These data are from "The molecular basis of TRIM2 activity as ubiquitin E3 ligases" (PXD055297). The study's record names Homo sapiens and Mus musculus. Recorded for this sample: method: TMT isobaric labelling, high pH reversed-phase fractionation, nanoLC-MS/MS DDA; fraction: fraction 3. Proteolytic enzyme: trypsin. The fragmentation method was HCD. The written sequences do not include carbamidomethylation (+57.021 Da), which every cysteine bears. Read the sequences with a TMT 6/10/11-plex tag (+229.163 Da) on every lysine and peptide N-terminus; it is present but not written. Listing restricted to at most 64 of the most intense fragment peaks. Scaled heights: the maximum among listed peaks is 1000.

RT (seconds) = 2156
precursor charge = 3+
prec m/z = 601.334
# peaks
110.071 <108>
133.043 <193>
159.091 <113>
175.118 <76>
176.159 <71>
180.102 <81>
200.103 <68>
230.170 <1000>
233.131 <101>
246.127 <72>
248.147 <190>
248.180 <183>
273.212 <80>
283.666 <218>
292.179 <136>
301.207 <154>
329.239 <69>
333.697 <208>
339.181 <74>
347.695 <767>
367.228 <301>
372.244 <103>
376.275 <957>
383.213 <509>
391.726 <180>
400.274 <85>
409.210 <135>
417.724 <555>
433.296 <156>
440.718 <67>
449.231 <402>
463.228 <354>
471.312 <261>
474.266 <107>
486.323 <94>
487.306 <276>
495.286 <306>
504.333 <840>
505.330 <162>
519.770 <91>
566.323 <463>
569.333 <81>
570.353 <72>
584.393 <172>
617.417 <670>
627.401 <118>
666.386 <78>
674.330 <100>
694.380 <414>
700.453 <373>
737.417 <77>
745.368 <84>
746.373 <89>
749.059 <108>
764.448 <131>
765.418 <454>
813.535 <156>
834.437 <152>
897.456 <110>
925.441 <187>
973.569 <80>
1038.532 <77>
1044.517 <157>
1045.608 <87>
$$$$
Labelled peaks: 230.170 cleaved tag; 376.275 y1; 504.333 y2; 347.695 b4++; 617.417 y3; 383.213 b5++; 566.323 b3; 765.418 b5; 694.380 b4; 700.453 y4-CH4SO; 463.228 b6++; 495.286 b2; 367.228 b1; 487.306 y2-NH3; 283.666 b3++; 133.043 immonium C(cam); 248.147 b2++; 925.441 b6; 813.535 y5-CH4SO; 764.448 y4; 897.456 a6; 110.071 immonium H; 486.323 y2-H2O; 519.770 b7++; 973.569 y6-CH4SO; 666.386 a4; 1038.532 b7; 339.181 b4-NH3++; 200.103 QA internal
Peptide: HQAQACLM[Oxidation]LQK
Chance of being right: 99%
Molecular formula: C71[13C]8H134N20[15N]2O21S2 | Theoretical neutral mass: 1800.9744 Da | Bond coverage: 10 of 10 | From protein: Myb-binding protein 1A (Mybbp1a, Q7TPV4) | Position in protein: 1023-1033 | Measured neutral mass: 1800.980 Da